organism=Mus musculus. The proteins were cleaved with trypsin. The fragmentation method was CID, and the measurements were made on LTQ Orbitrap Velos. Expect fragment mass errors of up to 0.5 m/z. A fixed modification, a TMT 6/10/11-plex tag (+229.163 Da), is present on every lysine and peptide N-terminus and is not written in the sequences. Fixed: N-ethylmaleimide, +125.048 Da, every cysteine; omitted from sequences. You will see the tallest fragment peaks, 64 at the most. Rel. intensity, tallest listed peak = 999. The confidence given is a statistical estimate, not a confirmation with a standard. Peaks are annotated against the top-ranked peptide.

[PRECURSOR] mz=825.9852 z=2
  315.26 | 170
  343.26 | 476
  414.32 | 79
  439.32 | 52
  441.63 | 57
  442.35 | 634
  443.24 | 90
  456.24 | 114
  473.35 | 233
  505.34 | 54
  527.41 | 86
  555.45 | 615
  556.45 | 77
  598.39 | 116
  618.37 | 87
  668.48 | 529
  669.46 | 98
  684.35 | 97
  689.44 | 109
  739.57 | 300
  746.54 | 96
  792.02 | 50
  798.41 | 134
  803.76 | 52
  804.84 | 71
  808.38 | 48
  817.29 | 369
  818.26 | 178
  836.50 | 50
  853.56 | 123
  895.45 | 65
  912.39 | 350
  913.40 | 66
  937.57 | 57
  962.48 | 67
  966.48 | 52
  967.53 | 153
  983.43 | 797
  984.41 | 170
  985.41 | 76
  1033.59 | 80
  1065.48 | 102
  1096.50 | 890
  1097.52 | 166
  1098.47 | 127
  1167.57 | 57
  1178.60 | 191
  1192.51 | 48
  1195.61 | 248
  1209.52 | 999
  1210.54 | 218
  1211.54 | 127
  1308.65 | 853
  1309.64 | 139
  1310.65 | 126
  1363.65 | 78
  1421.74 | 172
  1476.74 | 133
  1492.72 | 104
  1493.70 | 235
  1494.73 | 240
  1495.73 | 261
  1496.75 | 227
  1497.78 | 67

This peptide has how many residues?
Length: 12 residues.

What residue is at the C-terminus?
That is arginine (R).

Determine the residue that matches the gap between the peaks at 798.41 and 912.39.
The distance between the peaks is 113.98, which fits the residue mass of asparagine (N), 114.04.

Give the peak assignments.
456.24 y4 | 684.35 y5 +C | 798.41 y6 +N | 912.39 y7 +N | 983.43 y8 +A | 1096.50 y9 +L | 1209.52 y10 +I | 1308.65 y11 +V | 343.26 b1 +L | 442.35 b2 +V | 555.45 b3 +I | 668.48 b4 +L | 739.57 b5 +A | 853.56 b6 +N | 967.53 b7 +N | 1195.61 b8 +C | 1363.65 b10 +PA | 1476.74 b11 +L | 439.32 y4-NH3 | 895.45 y7-NH3 | 966.48 y8-NH3 | 1192.51 y10-NH3 | 836.50 b6-NH3 | 1178.60 b8-NH3 | 315.26 a1 | 414.32 a2 | 527.41 a3 | 1167.57 a8 | 817.29 prec-H2O^2+ | 443.24 b2 M+1 | 556.45 b3 M+1 | 669.46 b4 M+1 | 913.40 y7 M+1 | 984.41 y8 M+1 | 1097.52 y9 M+1 | 1210.54 y10 M+1 | 1309.64 y11 M+1

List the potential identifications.
1) LVILANNCPALR	99%

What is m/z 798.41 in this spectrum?
The ion y6 accounts for m/z 798.41: the last 6 residues (NCPALR), charge 1+.